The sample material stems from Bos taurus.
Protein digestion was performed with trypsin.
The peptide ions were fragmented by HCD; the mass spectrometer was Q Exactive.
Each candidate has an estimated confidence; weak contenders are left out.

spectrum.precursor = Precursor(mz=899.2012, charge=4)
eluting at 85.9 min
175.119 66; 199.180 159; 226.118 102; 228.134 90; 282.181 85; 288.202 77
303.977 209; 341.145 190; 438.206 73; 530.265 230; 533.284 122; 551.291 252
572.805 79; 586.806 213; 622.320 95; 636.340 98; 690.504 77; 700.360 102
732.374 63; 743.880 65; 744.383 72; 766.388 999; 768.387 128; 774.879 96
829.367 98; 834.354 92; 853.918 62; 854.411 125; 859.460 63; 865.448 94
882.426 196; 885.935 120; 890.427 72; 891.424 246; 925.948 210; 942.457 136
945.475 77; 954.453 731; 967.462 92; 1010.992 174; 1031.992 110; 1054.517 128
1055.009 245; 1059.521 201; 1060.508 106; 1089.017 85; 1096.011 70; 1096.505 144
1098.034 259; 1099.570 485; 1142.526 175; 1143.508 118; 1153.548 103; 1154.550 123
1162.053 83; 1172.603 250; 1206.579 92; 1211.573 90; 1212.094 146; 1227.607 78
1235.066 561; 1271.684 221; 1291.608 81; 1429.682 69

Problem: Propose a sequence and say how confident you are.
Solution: AQHTLPQDPAIVQSSLGSGSASSFQPHVPYSPFR (confidence 99%)

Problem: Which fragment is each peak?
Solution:
y1 +R: 175.12
y6: 766.39
y7 +V: 865.45
y9 +PH: 1099.57
y10 +Q: 1227.61
y13^2 +SSF: 774.88
y15^2 +SA: 853.92
y16^2 +G: 882.43
y17^2 +S: 925.95
y18^2 +G: 954.45
y19^2 +L: 1010.99
y20^2 +S: 1054.52
y21^2 +S: 1098.03
y22^2 +Q: 1162.05
y23^2 +V: 1211.57
b4: 438.21
b5 +L: 551.29
b8 +PQD: 891.42
b10 +PA: 1059.52
b10^2: 530.27
b11 +I: 1172.60
b11^2: 586.81
b12 +V: 1271.68
b12^2: 636.34
b13^2 +Q: 700.36
b14^2 +S: 743.88
y21-H2O^2: 1089.02
y22-NH3^2: 1153.55
b5-H2O: 533.28
internal PQ: 226.12
internal VQ: 228.13
internal PAI: 282.18
internal PQD: 341.15
internal PQDPAI: 622.32
b14^2 13C: 744.38

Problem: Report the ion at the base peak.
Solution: You are looking at y6 at m/z 766.388, which corresponds to the last 6 residues (PYSPFR), charge 1+.

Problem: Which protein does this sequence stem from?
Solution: LSM family member 14B (LSM14B, E1BEY9), residues 85 to 118.

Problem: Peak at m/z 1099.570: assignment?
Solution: For m/z 1099.570, the assignment is y9: the last 9 residues (PHVPYSPFR), charge 1+.

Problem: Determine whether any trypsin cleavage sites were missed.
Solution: Zero missed sites.